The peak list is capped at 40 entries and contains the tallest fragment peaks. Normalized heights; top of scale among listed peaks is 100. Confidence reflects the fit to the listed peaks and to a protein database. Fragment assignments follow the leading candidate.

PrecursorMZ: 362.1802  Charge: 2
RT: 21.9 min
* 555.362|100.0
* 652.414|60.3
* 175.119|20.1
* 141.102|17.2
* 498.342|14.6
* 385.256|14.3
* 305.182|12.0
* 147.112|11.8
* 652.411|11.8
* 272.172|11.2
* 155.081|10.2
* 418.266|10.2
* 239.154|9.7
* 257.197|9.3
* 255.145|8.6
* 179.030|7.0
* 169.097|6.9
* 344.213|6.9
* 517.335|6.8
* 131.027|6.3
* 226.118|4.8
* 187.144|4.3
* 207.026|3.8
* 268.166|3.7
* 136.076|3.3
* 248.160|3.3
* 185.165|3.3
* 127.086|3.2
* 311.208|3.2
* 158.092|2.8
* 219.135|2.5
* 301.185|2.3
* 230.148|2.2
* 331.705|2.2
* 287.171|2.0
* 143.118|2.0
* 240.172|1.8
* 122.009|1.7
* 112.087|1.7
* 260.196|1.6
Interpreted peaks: y_1 147.112, y_2 248.160, y_3 305.182, y_4 418.266, y_5 517.335, b_2 207.026, y_2-18 230.148, y_3-18 287.171, a_2 179.030
Possible identities:
- GC(mmts)VIGTK 90%
Calculated monoisotopic mass: 722.3455 Da
Mass error: +0.5 ppm
Precursor neutral mass: 722.346 Da
Order not shown by the fragments: G1-C2

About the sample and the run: The origin of the sample is Acipenser baerii. Comparative proteomic study of eggs and ovarian fluid collected from the same five hormonally stimulated Siberian sturgeon females in the spawning season. The aim was to characterise the protein composition of both materials and identify differentially abundant proteins and their functions. The proteins were cleaved with trypsin. These spectra were measured on Orbitrap Exploris 480.